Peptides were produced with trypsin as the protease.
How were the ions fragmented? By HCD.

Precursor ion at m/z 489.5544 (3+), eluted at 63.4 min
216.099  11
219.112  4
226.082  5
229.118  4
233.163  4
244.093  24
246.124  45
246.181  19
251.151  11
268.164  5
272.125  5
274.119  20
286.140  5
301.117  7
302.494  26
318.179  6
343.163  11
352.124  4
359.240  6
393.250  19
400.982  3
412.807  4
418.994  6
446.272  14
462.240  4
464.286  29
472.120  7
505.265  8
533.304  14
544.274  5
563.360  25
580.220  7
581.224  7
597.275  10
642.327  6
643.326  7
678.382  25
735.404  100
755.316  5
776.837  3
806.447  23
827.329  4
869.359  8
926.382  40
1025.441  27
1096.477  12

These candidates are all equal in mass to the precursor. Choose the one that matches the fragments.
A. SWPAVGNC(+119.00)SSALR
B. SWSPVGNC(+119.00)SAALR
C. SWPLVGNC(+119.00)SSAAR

Answer A: SWPAVGNC(+119.00)SSALR. b and y ions matched in the spectrum: 9 for A, 3 for B and 4 for C.

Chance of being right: 90%
Identified fragments:
359.24	y3
446.27	y4
533.30	y5
755.32	y6
869.36	y7
926.38	y8
1025.44	y9
597.28	y11(2+)
274.12	b2
246.12	a2
268.16	PAV internal